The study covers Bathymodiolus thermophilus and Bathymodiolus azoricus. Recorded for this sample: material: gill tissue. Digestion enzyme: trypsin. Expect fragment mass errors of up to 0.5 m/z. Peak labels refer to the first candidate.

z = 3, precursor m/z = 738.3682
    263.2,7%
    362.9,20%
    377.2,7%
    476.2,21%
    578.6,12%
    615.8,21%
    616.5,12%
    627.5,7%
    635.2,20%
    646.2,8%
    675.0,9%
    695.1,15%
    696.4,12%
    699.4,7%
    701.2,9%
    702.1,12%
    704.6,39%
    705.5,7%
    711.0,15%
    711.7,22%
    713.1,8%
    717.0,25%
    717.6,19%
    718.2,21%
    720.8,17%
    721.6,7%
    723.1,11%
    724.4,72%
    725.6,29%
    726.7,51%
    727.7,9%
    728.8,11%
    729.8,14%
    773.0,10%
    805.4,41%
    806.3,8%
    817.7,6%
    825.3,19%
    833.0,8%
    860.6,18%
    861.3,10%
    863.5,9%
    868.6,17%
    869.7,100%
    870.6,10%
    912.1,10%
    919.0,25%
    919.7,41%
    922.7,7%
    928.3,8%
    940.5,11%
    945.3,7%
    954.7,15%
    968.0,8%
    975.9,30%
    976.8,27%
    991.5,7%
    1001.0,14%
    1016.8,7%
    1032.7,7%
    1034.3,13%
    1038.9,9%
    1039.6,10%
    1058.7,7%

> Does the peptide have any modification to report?
Yes. The peptide carries the following: oxidation on M1.

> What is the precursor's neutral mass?
In daltons, 2212.083, from (m/z − 1.00728) × 3.

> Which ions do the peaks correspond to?
869.7 = y15²⁺, 724.4 = y6, 805.4 = y14²⁺, 975.9 = y17²⁺, 919.0 = y16²⁺, 476.2 = b4, 362.9 = y6²⁺, 635.2 = y11²⁺, 825.3 = y7, 695.1 = b12²⁺, 578.6 = y10²⁺, 940.5 = y8, 701.2 = b6-NH3, 928.3 = b8-NH3, 945.3 = b8, 377.2 = b3, 263.2 = b2, 1058.7 = b9, 627.5 = y5

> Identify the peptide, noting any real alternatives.
#1 M[Oxidation]DNVEINIISKDTPFAFSR | firm, 99%